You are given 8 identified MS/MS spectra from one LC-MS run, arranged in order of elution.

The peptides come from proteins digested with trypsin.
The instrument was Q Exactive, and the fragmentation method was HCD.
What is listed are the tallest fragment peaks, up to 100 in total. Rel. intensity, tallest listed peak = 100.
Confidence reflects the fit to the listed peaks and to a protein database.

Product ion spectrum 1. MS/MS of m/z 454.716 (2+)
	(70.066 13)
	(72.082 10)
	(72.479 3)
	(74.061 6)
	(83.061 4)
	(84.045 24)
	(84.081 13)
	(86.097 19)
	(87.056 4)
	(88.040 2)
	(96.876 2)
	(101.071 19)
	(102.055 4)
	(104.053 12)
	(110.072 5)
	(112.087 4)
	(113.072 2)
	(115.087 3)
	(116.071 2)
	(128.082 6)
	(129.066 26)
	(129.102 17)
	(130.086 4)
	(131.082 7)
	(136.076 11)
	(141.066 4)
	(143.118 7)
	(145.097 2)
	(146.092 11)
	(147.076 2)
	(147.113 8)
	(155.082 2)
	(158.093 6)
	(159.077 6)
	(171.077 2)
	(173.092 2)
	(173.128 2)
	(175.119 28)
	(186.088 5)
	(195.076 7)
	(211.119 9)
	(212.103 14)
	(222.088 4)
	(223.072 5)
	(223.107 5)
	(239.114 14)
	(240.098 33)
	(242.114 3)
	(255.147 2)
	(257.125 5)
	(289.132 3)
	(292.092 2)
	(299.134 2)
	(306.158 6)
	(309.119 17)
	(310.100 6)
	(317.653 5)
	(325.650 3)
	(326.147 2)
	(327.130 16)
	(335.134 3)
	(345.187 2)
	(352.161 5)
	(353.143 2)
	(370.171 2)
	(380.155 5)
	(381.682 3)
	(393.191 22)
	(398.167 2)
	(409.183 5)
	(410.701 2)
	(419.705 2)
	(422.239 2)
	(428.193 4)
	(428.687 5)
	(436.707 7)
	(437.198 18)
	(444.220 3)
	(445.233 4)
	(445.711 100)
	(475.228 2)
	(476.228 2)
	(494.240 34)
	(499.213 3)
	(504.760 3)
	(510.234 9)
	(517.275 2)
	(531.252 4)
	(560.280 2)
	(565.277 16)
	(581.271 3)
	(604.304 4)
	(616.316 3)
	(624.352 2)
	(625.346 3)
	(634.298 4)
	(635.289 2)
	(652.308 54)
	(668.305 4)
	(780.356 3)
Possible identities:
1) QQSATSMR | 99%
PTMs: none; Elemental formula: C34H61N13O14S; Share of listed intensity explained: 54%; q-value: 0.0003; Measured neutral mass: 907.417 Da
Ion assignments: {"y1": 175.119, "y2": 306.158, "y3": 393.191, "y4": 494.240, "y5": 565.277, "y6": 652.308, "b2": 257.125, "y1-NH3": 158.093, "y2-NH3": 289.132, "y4-H2O": 476.228, "y6-H2O": 634.298, "y6-H2O 2+": 317.653, "y7-H2O 2+": 381.682, "b2-H2O": 239.114, "b2-NH3": 240.098, "b3-H2O": 326.147, "b3-NH3": 327.130, "b4-NH3": 398.167, "b5-NH3": 499.213, "a1": 101.071, "prec-H2O 2+": 445.711, "SA-CO internal": 131.082, "SA-H2O internal": 141.066, "AT-CO internal": 145.097, "AT-H2O internal": 155.082, "SA internal": 159.077, "AT internal": 173.092, "immonium T": 74.061, "immonium Q-NH3": 84.045, "immonium M": 104.053, "immonium R-NH3": 112.087}

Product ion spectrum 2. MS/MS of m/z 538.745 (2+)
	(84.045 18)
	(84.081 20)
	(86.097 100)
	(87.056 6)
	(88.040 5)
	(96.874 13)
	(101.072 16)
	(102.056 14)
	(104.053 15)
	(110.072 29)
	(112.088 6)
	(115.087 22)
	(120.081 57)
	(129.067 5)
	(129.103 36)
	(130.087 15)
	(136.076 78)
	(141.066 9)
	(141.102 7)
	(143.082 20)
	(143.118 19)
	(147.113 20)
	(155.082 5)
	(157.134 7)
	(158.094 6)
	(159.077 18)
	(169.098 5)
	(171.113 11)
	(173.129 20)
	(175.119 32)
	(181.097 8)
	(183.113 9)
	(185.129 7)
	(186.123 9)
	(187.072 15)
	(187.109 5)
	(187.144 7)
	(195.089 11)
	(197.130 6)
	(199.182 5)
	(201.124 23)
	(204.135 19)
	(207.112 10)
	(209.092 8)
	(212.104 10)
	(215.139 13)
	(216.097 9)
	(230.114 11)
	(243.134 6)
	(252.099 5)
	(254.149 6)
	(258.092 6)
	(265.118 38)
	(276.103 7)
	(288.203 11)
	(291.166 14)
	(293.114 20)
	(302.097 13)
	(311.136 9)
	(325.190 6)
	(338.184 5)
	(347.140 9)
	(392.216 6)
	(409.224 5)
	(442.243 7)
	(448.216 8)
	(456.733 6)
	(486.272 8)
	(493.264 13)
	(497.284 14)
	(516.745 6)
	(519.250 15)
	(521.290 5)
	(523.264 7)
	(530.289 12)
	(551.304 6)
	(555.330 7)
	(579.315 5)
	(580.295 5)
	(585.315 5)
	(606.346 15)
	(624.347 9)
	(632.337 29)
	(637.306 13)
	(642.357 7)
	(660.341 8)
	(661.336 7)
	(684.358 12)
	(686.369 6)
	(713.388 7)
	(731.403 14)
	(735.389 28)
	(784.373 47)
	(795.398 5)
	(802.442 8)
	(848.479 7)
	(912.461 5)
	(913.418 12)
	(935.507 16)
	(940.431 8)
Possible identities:
1) YEFNNAYR | 99%
PTMs: none; Elemental formula: C49H65N13O15; Share of listed intensity explained: 27%; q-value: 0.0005; Measured neutral mass: 1075.475 Da
Ion assignments: {"y1": 175.119, "y2": 338.184, "y3": 409.224, "y4": 523.264, "y5": 637.306, "y6": 784.373, "y7": 913.418, "b2": 293.114, "y1-NH3": 158.094, "a2": 265.118, "immonium E-H2O": 84.045, "immonium N": 87.056, "immonium E": 102.056, "immonium R-NH3": 112.088, "immonium F": 120.081, "immonium Y": 136.076}
Another precursor seems to contribute: AASLEITSTGK, 2+, precursor 539.29. Ions: b2 143.082, y1 147.113, y2 204.135, b3 230.114, y4 392.216, y5 493.264, y6 606.346, b7 686.369, y7 735.389, y8 848.479, y9 935.507

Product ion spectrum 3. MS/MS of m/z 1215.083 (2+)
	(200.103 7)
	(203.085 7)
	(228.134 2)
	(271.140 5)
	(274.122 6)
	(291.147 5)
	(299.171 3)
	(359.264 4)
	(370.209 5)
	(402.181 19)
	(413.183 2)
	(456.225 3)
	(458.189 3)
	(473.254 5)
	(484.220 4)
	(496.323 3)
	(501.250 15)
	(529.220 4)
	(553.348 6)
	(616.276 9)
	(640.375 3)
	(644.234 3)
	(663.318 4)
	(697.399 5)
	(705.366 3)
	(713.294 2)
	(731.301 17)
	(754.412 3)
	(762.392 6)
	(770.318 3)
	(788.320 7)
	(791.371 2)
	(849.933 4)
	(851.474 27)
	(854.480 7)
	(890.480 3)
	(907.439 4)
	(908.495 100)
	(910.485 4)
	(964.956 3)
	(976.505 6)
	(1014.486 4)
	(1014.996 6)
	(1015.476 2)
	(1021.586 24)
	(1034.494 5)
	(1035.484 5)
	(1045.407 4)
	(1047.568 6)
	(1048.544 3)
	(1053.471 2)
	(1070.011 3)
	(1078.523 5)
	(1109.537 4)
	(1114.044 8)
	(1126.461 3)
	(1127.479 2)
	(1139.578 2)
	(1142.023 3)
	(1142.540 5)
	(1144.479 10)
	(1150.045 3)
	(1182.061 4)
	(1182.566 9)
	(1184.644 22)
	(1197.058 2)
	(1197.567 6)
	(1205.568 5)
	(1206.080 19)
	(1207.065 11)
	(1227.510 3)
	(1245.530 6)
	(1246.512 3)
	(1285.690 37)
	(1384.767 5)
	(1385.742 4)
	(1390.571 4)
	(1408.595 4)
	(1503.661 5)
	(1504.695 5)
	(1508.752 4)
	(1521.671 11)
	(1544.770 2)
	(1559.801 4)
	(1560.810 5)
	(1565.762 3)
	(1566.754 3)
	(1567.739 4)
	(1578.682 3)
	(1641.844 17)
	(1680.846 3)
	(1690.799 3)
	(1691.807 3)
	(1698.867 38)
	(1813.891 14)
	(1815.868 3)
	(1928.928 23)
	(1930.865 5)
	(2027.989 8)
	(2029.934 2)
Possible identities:
1) MAAQVDDGPC[Carbamidomethyl]VTYIGPGGSGHLVK | 99%
PTMs: carbamidomethylation on C10; Elemental formula: C104H165N29O34S2; Share of listed intensity explained: 77%; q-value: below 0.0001; Measured neutral mass: 2428.151 Da
Ion assignments: {"y3": 359.264, "y4": 496.323, "y5": 553.348, "y6": 640.375, "y7": 697.399, "y8": 754.412, "y9": 851.474, "y10": 908.495, "y11": 1021.586, "y12": 1184.644, "y13": 1285.690, "y14": 1384.767, "y15": 1544.770, "y16": 1641.844, "y17": 1698.867, "y17 2+": 849.933, "y18": 1813.891, "y18 2+": 907.439, "y19": 1928.928, "y19 2+": 964.956, "y20": 2027.989, "y20 2+": 1014.486, "y21 2+": 1078.523, "y22 2+": 1114.044, "b2": 203.085, "b3": 274.122, "b4": 402.181, "b5": 501.250, "b6": 616.276, "b7": 731.301, "b8": 788.320, "b10": 1045.407, "b11": 1144.479, "b12": 1245.530, "b13": 1408.595, "b14": 1521.671, "b15": 1578.682, "b23 2+": 1142.023, "y10-H2O": 890.480, "y17-H2O": 1680.846, "y21-NH3 2+": 1070.011, "b5-NH3": 484.220, "b7-H2O": 713.294, "b8-H2O": 770.318, "b11-H2O": 1126.461, "b12-H2O": 1227.510, "b13-H2O": 1390.571, "b14-H2O": 1503.661, "a5": 473.254, "prec-H2O 2+": 1206.080, "AQ internal": 200.103, "QV internal": 228.134, "AAQ internal": 271.140, "AQV internal": 299.171, "AAQV internal": 370.209, "QVDD internal": 458.189, "y20 2+ isotope": 1014.996}

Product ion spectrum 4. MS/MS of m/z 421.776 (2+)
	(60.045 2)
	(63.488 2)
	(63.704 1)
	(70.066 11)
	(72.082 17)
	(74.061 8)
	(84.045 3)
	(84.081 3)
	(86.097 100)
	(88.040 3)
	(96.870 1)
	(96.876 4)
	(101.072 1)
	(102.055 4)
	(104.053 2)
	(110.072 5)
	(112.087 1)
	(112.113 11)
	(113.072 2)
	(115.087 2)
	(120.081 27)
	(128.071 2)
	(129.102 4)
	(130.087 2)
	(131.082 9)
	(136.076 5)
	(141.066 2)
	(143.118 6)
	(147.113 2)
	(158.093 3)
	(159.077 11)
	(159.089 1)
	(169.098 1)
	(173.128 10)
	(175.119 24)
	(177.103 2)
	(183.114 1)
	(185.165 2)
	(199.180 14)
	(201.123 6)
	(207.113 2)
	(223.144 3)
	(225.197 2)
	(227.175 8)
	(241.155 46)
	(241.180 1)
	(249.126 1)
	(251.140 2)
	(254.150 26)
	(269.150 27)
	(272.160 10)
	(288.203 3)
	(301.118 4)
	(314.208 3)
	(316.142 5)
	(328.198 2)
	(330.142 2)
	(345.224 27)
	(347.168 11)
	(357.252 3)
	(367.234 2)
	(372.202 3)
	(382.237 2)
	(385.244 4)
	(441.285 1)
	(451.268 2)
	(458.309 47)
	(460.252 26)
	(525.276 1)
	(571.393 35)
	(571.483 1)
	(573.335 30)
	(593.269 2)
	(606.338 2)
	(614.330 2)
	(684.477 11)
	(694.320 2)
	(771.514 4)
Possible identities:
1) ASLLLGLR | 99%
PTMs: none; Elemental formula: C38H71N11O10; Share of listed intensity explained: 54%; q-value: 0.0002; Measured neutral mass: 841.537 Da
Ion assignments: {"y1": 175.119, "y2": 288.203, "y3": 345.224, "y4": 458.309, "y5": 571.393, "y6": 684.477, "y7": 771.514, "b2": 159.077, "b3": 272.160, "b4": 385.244, "y1-NH3": 158.093, "y3-NH3": 328.198, "y4-NH3": 441.285, "b2-H2O": 141.066, "b3-H2O": 254.150, "b4-H2O": 367.234, "a2": 131.082, "a4": 357.252, "SL-CO internal": 173.128, "SL-H2O internal": 183.114, "LL-CO internal": 199.180, "SL internal": 201.123, "LL internal": 227.175, "SLL internal": 314.208, "immonium S": 60.045, "immonium L/I": 86.097, "immonium R-NH3": 112.087}

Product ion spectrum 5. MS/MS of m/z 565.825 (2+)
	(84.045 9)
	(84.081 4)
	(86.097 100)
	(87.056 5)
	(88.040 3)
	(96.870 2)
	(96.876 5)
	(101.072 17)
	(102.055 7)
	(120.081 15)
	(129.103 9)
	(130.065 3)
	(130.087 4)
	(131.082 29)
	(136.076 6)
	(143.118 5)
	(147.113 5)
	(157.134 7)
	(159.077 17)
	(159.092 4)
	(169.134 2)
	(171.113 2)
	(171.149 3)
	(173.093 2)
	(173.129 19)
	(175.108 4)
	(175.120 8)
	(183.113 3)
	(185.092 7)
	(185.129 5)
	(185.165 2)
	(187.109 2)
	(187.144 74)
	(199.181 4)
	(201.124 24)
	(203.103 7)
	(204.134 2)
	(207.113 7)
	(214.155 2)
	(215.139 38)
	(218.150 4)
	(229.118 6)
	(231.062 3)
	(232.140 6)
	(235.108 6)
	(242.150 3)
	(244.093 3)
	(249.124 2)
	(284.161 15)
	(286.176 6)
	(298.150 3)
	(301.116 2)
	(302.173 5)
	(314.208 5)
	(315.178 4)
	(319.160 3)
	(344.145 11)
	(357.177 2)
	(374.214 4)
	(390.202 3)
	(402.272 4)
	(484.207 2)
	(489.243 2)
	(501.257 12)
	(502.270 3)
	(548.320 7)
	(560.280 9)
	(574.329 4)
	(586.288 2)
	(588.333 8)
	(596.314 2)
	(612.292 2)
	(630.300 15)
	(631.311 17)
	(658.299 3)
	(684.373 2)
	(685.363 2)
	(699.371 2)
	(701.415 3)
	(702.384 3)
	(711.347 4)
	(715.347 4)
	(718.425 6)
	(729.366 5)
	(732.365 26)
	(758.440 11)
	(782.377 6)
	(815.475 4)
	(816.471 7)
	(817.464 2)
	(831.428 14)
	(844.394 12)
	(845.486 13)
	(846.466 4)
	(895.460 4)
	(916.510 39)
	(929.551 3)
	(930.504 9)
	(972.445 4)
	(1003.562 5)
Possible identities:
1) TLASGIADALAK | 99%
PTMs: none; Elemental formula: C49H87N13O17; Share of listed intensity explained: 40%; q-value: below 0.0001; Measured neutral mass: 1129.635 Da
Ion assignments: {"y1": 147.113, "y2": 218.150, "y4": 402.272, "y6": 588.333, "y7": 701.415, "y8": 758.440, "y10": 916.510, "b2": 215.139, "b3": 286.176, "y1-H2O": 129.103, "y1-NH3": 130.087, "y2-NH3": 201.124, "y3-NH3": 314.208, "a2": 187.144, "GIA internal": 242.150, "GIAD internal": 357.177, "immonium K-NH3": 84.081, "immonium L/I": 86.097, "immonium D": 88.040}

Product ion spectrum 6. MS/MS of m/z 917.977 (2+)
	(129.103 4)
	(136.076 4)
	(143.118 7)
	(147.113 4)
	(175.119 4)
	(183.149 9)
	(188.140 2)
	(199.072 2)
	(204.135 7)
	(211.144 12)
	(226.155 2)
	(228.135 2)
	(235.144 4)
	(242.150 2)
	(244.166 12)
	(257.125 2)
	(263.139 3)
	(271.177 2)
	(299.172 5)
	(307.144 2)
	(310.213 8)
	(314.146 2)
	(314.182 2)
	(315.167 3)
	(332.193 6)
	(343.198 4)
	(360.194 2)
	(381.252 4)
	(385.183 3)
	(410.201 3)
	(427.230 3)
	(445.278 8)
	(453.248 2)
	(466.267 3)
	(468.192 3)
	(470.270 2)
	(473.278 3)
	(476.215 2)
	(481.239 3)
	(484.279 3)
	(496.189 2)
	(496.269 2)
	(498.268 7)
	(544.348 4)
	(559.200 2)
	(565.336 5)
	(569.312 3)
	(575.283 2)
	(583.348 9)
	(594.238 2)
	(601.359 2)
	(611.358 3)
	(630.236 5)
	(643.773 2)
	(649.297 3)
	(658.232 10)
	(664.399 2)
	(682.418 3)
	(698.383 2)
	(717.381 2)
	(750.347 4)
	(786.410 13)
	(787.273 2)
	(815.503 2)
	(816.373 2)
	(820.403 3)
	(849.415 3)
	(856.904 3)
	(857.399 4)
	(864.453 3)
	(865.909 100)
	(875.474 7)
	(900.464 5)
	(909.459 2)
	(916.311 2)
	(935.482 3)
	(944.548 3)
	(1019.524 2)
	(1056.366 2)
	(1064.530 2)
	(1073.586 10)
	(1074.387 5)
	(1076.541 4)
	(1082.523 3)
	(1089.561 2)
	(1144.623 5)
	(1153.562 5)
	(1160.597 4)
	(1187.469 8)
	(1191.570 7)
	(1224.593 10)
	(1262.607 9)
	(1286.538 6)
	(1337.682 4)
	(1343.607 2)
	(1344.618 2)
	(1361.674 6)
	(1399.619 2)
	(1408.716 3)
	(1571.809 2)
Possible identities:
1) IGGAQAIAAM[Oxidation]AFGTESVPK | 99%
PTMs: oxidation on M10; Elemental formula: C80H131N21O26S; Share of listed intensity explained: 21%; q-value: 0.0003; Measured neutral mass: 1833.939 Da
Ion assignments: {"y1": 147.113, "y2": 244.166, "y7": 717.381, "y8": 864.453, "y9": 935.482, "y10": 1082.523, "y11": 1153.562, "y12": 1224.593, "y13": 1337.682, "y14": 1408.716, "b3": 228.135, "b4": 299.172, "b5": 427.230, "b6": 498.268, "b7": 611.358, "b10": 900.464, "y1-H2O": 129.103, "y2-H2O": 226.155, "y11-CH4SO": 1089.561, "y12-CH4SO": 1160.597, "b5-NH3": 410.201, "b6-NH3": 481.239, "a2": 143.118, "a4": 271.177, "a6": 470.270, "prec-NH3 2+": 909.459}

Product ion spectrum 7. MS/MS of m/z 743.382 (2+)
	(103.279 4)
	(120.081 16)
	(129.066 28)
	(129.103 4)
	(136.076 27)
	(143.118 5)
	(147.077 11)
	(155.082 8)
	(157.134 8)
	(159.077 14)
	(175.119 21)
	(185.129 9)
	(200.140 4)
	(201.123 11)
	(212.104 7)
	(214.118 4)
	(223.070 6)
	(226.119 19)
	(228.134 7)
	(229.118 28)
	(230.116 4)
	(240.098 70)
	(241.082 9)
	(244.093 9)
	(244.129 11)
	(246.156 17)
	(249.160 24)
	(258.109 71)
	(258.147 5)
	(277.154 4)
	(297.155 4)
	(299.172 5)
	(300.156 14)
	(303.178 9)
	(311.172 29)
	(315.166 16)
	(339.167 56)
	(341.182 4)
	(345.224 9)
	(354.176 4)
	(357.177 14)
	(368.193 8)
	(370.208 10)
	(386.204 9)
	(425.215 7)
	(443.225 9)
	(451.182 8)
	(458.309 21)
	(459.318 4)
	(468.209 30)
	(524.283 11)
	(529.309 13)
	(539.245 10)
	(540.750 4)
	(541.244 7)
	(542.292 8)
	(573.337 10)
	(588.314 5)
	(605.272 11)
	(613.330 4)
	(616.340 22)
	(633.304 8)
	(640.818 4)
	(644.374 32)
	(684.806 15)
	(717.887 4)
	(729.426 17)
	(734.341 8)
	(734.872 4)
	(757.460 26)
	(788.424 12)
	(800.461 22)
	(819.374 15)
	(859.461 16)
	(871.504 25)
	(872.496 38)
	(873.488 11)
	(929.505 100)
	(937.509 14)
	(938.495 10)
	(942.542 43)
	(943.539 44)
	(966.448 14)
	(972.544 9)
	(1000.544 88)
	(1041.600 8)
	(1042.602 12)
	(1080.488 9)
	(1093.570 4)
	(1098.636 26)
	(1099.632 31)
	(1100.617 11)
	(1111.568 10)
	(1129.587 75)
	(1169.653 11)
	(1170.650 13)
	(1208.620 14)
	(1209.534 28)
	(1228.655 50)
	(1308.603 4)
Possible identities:
1) EQVEAGDIADLVAR | 99%
PTMs: none; Elemental formula: C62H104N18O24; Share of listed intensity explained: 49%; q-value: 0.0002; Measured neutral mass: 1484.749 Da
Ion assignments: {"y1": 175.119, "y2": 246.156, "y3": 345.224, "y4": 458.309, "y5": 573.337, "y6": 644.374, "y7": 757.460, "y9": 929.505, "y10": 1000.544, "y11": 1129.587, "y12": 1228.655, "b2": 258.109, "b3": 357.177, "y11-H2O": 1111.568, "b2-H2O": 240.098, "b2-NH3": 241.082, "b3-H2O": 339.167, "b4-H2O": 468.209, "b5-H2O": 539.245, "a2": 230.116, "prec-NH3 2+": 734.872, "AG internal": 129.066, "IA-CO internal": 157.134, "IA internal": 185.129, "QV-CO internal": 200.140, "VE-CO internal": 201.123, "QV internal": 228.134, "VE internal": 229.118, "AGD internal": 244.093, "VEA internal": 300.156}
Another precursor seems to contribute: ATAAAGVAAALSPLSGR, 2+, precursor 742.41. Ions: b3 244.129, b4 315.166, b5 386.204, b6 443.225, y5 529.309, b7 542.292, b8 613.330, y6 616.340, y7 729.426, y8 800.461, y9 871.504, y10 942.542, y11 1041.600

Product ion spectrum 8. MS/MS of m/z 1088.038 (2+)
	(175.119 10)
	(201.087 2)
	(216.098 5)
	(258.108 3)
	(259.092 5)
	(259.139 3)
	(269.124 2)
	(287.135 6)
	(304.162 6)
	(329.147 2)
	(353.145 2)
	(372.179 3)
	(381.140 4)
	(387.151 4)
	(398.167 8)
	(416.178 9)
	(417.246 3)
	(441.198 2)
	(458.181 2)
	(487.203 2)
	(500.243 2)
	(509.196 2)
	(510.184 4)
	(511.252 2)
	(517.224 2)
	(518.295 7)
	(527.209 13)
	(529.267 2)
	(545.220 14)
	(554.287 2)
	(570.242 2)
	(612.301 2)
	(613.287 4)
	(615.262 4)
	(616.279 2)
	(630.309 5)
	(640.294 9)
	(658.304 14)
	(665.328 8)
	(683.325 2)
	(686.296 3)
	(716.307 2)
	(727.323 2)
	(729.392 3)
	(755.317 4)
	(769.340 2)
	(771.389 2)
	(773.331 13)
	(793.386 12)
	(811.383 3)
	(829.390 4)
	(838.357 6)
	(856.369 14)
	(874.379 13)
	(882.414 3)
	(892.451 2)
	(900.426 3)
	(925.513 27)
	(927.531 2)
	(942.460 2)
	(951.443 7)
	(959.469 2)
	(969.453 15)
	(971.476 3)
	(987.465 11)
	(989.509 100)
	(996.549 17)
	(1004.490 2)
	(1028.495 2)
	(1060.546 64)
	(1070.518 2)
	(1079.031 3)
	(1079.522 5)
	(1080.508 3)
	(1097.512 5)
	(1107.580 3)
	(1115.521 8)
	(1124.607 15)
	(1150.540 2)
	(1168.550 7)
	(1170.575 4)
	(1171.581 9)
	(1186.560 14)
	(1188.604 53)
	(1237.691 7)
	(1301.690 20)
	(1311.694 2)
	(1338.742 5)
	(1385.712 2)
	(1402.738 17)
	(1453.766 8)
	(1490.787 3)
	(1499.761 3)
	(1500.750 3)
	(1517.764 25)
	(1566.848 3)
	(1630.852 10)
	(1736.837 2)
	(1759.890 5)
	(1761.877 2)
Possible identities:
1) SAGAEELDTLQAPVQM[Oxidation]TLER | 99%
PTMs: oxidation on M16; Elemental formula: C90H151N25O35S; Share of listed intensity explained: 86%; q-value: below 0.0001; Measured neutral mass: 2174.061 Da
Ion assignments: {"y1": 175.119, "y2": 304.162, "y3": 417.246, "y4": 518.295, "y5": 665.328, "y6": 793.386, "y7": 892.451, "y8": 989.509, "y9": 1060.546, "y10": 1188.604, "y11": 1301.690, "y12": 1402.738, "y13": 1517.764, "y14": 1630.852, "y15": 1759.890, "b3": 216.098, "b4": 287.135, "b5": 416.178, "b6": 545.220, "b7": 658.304, "b8": 773.331, "b9": 874.379, "b10": 987.465, "b11": 1115.521, "b12": 1186.560, "y6-CH4SO": 729.392, "y8-CH4SO": 925.513, "y9-CH4SO": 996.549, "y10-CH4SO": 1124.607, "y10-NH3": 1171.581, "y11-CH4SO": 1237.691, "y12-CH4SO": 1338.742, "y12-NH3": 1385.712, "y13-CH4SO": 1453.766, "y13-H2O": 1499.761, "y13-NH3": 1500.750, "y14-CH4SO": 1566.848, "y17-H2O 2+": 971.476, "b4-H2O": 269.124, "b5-H2O": 398.167, "b6-H2O": 527.209, "b7-H2O": 640.294, "b8-H2O": 755.317, "b9-H2O": 856.369, "b10-H2O": 969.453, "b11-H2O": 1097.512, "b12-H2O": 1168.550, "a4": 259.139, "a6": 517.224, "a7": 630.309, "a10": 959.469, "prec-H2O 2+": 1079.031, "prec-NH3 2+": 1079.522, "AE internal": 201.087, "GAE internal": 258.108, "EE internal": 259.092, "AGAE internal": 329.147, "EEL internal": 372.179, "GAEE internal": 387.151, "EELD internal": 487.203}